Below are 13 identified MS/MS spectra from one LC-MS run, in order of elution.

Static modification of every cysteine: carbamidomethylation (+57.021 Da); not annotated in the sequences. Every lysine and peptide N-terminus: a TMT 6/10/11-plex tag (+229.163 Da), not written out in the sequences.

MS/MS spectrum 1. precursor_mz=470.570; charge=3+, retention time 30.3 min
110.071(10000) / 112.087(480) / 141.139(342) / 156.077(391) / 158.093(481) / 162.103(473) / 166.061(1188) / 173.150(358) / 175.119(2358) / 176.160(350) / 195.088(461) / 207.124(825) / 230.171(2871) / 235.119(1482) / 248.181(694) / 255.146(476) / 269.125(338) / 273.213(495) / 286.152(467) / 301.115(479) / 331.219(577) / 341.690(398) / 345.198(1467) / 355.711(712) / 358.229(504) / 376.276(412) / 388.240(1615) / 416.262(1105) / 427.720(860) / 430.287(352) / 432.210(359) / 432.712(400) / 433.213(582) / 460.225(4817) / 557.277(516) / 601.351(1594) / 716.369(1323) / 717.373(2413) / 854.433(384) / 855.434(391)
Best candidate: DDPHGQDIQR, 99%
Fragment assignments: imm. H 110.071; imm. R-17 112.087; y1-17 158.093; y1 175.119; HG internal 195.088; PH-28 internal 207.124; whole tag 230.171; PH internal 235.119; y2-17 286.152; GQD internal 301.115; b1 345.198; y3 416.262; b2 460.225; b3 557.277; y6 716.369

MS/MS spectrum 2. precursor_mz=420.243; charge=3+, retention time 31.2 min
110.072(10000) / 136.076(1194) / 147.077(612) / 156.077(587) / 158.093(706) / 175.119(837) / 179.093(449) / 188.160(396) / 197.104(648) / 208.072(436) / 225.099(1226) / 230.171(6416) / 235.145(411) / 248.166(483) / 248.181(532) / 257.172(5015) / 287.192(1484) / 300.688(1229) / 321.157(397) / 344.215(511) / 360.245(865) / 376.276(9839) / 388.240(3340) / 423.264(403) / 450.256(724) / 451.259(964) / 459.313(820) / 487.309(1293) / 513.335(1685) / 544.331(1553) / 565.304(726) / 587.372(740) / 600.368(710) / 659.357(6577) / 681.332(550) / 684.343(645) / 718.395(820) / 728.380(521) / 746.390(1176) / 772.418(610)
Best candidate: GTVGN(deam)SHK, 99%
Fragment assignments: imm. H 110.072; SH-28 internal 197.104; SH internal 225.099; whole tag 230.171; y2^2 257.172; b1 287.192; y3^2 300.688; a2 360.245; y1 376.276; b2 388.240; a3 459.313; b3 487.309; y2 513.335; b4 544.331; y3 600.368; b5 659.357; a6 718.395; b6-18 728.380; b6 746.390; y5 772.418

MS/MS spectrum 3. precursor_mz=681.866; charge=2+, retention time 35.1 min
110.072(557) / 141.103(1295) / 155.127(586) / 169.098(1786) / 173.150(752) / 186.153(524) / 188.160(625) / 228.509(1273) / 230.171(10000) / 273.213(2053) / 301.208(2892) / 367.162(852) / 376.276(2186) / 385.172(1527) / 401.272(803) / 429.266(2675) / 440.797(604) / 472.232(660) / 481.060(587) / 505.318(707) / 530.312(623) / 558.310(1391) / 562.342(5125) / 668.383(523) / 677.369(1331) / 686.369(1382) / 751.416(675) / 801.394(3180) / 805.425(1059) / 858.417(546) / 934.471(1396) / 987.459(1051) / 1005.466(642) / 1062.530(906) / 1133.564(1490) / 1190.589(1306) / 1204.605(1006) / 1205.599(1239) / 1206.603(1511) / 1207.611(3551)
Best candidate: AQEQDGEK, 99%
Fragment assignments: whole tag 230.171; a1 273.213; b1 301.208; y1 376.276; a2 401.272; b2 429.266; y2 505.318; a3 530.312; b3 558.310; y3 562.342; y4 677.369; b4 686.369; b5 801.394; y5 805.425; b6 858.417; y6 934.471; b7 987.459; y7 1062.530

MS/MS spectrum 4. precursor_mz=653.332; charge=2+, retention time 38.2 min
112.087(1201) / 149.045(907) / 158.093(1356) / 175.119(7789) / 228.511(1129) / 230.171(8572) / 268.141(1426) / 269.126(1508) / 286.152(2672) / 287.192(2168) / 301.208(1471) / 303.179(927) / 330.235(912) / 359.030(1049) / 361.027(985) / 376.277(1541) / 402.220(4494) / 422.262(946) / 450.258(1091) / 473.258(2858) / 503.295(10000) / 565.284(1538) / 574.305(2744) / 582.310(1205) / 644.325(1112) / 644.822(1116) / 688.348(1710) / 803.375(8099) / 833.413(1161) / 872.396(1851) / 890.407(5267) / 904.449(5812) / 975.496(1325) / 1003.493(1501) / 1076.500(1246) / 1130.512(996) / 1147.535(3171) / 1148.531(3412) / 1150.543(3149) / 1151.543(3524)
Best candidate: GDATNDSLQR, 99%
Fragment assignments: imm. R-17 112.087; y1-17 158.093; y1 175.119; whole tag 230.171; y2-17 286.152; b1 287.192; y2 303.179; b2 402.220; b3 473.258; y4 503.295; b4 574.305; parent-18^2 644.325; parent-17^2 644.822; b5 688.348; b6 803.375; y7 833.413; b7-18 872.396; b7 890.407; y8 904.449; a8 975.496; b8 1003.493

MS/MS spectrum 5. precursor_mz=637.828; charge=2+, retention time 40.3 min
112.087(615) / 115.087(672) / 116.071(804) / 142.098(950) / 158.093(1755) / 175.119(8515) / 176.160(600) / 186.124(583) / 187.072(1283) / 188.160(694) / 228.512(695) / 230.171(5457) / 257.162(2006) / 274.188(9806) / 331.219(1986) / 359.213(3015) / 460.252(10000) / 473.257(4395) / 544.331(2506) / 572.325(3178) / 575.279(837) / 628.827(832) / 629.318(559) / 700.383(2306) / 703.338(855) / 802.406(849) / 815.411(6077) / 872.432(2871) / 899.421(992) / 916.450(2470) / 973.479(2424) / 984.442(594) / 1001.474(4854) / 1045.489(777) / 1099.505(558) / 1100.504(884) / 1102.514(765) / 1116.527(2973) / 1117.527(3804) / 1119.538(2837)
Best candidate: ENVQN(deam)GEVR, 99%
Fragment assignments: imm. R-17 112.087; y1-17 158.093; y1 175.119; GE internal 187.072; whole tag 230.171; y2-17 257.162; y2 274.188; a1 331.219; b1 359.213; y4 460.252; b2 473.257; a3 544.331; b3 572.325; y5 575.279; parent-18^2 628.827; parent-17^2 629.318; b4 700.383; y6 703.338; y7 802.406; b5 815.411; b6 872.432; y8-17 899.421; y8 916.450; a7 973.479; b7-17 984.442; b7 1001.474

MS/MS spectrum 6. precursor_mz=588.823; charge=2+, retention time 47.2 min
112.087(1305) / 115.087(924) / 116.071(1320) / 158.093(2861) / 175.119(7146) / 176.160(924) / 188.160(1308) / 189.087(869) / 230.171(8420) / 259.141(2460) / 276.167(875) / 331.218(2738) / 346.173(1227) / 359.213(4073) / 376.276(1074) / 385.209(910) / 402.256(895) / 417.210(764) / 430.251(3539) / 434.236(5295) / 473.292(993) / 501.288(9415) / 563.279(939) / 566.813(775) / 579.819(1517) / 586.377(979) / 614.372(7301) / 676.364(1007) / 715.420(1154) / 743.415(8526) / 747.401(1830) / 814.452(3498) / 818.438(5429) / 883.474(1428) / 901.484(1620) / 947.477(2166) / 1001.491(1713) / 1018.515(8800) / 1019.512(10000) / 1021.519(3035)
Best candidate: EAAIEASTR, 99%
Fragment assignments: imm. R-17 112.087; y1-17 158.093; y1 175.119; ST internal 189.087; whole tag 230.171; y2-17 259.141; y2 276.167; a1 331.218; y3-17 346.173; b1 359.213; AAIE internal 385.209; a2 402.256; y4-17 417.210; b2 430.251; y4 434.236; a3 473.292; b3 501.288; y5 563.279; parent-18^2 579.819; a4 586.377; b4 614.372; y6 676.364; a5 715.420; b5 743.415; y7 747.401; b6 814.452; y8 818.438; b7-18 883.474; b7 901.484

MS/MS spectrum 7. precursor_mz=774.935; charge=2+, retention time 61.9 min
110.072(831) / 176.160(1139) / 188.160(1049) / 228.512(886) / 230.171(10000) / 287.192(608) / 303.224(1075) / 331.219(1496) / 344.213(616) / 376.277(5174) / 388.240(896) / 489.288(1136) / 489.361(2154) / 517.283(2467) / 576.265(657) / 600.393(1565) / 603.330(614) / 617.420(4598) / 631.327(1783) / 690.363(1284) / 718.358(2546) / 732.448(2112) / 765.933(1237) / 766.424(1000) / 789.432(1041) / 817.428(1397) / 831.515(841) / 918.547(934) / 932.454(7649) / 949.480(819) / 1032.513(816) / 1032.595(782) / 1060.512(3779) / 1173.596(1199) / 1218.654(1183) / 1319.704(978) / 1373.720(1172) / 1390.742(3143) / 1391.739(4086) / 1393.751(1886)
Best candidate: TGENSVDQIK, 99%
Fragment assignments: whole tag 230.171; a1 303.224; b1 331.219; y1 376.277; b2 388.240; a3 489.288; y2 489.361; b3 517.283; y3-17 600.393; a4 603.330; y3 617.420; b4 631.327; a5 690.363; b5 718.358; y4 732.448; parent-18^2 765.933; parent-17^2 766.424; a6 789.432; b6 817.428; y5 831.515; y6 918.547; b7 932.454; a8 1032.513; y7 1032.595; b8 1060.512; b9 1173.596; y9 1218.654

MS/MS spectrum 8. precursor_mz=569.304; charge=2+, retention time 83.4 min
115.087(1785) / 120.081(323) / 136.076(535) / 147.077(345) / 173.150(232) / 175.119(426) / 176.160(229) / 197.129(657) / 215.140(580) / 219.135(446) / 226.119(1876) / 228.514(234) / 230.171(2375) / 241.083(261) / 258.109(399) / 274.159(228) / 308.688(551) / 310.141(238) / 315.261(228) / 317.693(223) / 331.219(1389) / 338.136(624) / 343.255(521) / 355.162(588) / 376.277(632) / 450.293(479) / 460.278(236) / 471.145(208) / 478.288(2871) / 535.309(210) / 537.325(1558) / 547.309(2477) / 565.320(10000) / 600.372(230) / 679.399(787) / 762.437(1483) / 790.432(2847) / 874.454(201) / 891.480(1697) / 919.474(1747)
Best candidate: TFSPQEIS, 95%
Fragment assignments: imm. F 120.081; y2 219.135; PQ internal 226.119; whole tag 230.171; QE internal 258.109; b1 331.219; PQE internal 355.162; a2 450.293; b2-18 460.278; b2 478.288; a3 537.325; b3-18 547.309; b3 565.320; a5 762.437; b5 790.432; a6 891.480; b6 919.474

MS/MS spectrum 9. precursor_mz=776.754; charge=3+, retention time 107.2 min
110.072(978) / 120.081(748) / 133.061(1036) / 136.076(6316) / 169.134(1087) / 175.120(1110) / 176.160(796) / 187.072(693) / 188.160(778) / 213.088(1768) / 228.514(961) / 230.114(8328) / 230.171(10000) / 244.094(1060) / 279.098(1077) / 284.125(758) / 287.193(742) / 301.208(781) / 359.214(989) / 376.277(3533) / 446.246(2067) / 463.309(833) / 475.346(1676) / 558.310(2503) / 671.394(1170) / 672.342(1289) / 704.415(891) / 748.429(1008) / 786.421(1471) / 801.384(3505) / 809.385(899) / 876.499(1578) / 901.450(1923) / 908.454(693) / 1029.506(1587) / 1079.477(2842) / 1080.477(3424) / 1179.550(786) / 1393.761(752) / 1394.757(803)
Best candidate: AEGALDDQLNPVTANDVK, 99%
Fragment assignments: whole tag 230.171; b1 301.208; y1 376.277; y2 475.346; b4 558.310; b5 671.394; y4 704.415; b6 786.421; y6 876.499; b7 901.450; b8 1029.506

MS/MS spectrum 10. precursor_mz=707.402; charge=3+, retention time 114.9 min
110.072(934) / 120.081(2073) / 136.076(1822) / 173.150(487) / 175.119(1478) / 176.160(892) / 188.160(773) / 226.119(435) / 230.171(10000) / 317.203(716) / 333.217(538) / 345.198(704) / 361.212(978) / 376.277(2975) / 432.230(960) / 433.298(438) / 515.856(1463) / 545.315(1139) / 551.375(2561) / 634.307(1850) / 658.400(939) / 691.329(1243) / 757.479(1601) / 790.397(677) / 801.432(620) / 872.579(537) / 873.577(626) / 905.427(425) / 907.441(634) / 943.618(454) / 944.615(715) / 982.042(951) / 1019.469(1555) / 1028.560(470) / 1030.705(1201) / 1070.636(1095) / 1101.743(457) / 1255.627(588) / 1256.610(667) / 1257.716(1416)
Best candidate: MTGDGVNDAPSLKK, 99%
Fragment assignments: whole tag 230.171; a1 333.217; b1 361.212; y1 376.277; y5^2 515.856; y6^2 551.375; b4 634.307; b5 691.329; b6 790.397; b8 1019.469; y5 1030.705; y6 1101.743

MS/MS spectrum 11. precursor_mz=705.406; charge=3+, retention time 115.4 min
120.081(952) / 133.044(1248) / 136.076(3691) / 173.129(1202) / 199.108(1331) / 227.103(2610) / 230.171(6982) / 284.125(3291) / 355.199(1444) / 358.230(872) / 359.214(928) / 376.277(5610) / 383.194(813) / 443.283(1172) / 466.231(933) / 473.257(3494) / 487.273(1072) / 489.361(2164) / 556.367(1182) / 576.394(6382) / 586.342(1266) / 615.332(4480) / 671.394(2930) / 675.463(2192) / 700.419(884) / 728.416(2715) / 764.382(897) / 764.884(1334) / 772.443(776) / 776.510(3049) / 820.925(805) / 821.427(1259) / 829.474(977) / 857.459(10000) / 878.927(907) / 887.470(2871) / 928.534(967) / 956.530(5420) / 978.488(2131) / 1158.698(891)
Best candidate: EQQIEVPEGVTVSIK, 99%
Fragment assignments: PE-28 internal 199.108; PE internal 227.103; whole tag 230.171; PEG internal 284.125; b1 359.214; y1 376.277; VPEG internal 383.194; b2 487.273; y2 489.361; y3 576.394; b3 615.332; y4 675.463; a4 700.419; b4 728.416; y5 776.510; b5 857.459; a6 928.534; b6 956.530; y9 1158.698

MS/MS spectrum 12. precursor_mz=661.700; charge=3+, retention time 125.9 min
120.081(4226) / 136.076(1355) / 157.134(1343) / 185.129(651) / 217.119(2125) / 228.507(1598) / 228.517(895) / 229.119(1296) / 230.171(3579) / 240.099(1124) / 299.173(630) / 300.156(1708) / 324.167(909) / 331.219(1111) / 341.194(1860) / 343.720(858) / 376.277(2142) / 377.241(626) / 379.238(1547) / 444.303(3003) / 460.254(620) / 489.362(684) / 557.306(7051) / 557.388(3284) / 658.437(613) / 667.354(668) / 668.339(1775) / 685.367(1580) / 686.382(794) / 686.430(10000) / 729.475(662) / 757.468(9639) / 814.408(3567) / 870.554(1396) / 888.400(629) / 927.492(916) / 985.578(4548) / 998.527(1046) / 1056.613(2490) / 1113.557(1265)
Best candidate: TLLEAIDAIEQPSRPT, 99%
Fragment assignments: AI-28 internal 157.134; AI internal 185.129; y2 217.119; ID internal 229.119; whole tag 230.171; AID internal 300.156; b1 331.219; PSR internal 341.194; b2 444.303; y4 460.254; y5 557.306; b3 557.388; a4 658.437; y6-18 667.354; y6-17 668.339; y6 685.367; b4 686.430; a5 729.475; b5 757.468; y7 814.408; b6 870.554; y8 927.492; b7 985.578; y9 998.527; b8 1056.613; y10 1113.557

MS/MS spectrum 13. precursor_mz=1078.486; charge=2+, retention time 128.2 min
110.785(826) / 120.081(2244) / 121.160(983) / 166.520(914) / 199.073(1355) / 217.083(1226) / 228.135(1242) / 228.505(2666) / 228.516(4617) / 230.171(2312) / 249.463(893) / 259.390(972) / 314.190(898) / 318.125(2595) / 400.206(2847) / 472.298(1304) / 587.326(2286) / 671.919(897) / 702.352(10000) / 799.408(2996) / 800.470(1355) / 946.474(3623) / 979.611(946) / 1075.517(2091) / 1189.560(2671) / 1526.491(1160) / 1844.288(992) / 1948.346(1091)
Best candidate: IEDDPFENLEDTDDIF, 90%
Fragment assignments: imm. F 120.081; DT-18 internal 199.073; DT internal 217.083; NL internal 228.135; whole tag 230.171; b2 472.298; b3 587.326; b4 702.352; b5 799.408; b6 946.474; b7 1075.517; b8 1189.560

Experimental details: The sample was taken from Saccharomyces cerevisiae. Experimental condition: strain: BY4743 (diploid); material: isolated nuclei. Enzyme used for proteolysis: trypsin. Acquisition was done on Q Exactive.